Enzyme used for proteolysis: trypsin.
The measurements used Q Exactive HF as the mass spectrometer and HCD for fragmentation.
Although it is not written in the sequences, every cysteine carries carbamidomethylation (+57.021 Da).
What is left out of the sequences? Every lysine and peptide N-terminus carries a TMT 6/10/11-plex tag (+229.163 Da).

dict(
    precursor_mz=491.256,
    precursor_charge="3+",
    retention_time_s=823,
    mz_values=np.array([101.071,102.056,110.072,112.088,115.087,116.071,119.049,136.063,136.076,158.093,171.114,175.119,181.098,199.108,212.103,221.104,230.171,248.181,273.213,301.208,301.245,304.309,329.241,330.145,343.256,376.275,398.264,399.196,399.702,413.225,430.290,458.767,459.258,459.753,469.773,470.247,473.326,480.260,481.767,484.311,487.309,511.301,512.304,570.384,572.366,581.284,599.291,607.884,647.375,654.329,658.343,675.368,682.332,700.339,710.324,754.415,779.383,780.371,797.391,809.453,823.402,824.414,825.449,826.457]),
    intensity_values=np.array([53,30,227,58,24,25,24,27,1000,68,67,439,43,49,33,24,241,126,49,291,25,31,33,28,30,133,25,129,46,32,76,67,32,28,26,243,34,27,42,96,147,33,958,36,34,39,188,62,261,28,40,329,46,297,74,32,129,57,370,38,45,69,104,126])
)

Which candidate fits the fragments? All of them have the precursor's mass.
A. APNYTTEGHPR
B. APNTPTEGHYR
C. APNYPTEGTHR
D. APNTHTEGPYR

Choice C (APNYPTEGTHR). Counting the matched b and y ions gives 7 for A, 4 for B, 11 for C and 4 for D.

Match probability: 99%
Annotation: {"imm E": 102.056, "imm H": 110.072, "imm R-NH3": 112.088, "imm Y": 136.076, "y1-NH3": 158.093, "internal-PT-CO": 171.114, "y1": 175.119, "internal-PT-H2O": 181.098, "internal-PT": 199.108, "internal-PN": 212.103, "tag ion": 230.171, "a1": 273.213, "b1": 301.208, "b2": 398.264, "y7++": 399.196, "y3": 413.225, "y4": 470.247, "a3": 484.311, "b3": 512.304, "y5-H2O": 581.284, "y5": 599.291, "a4": 647.375, "b4-NH3": 658.343, "b4": 675.368, "y6-H2O": 682.332, "y6": 700.339, "b5-H2O": 754.415, "y7-H2O": 779.383, "y7-NH3": 780.371, "y7": 797.391}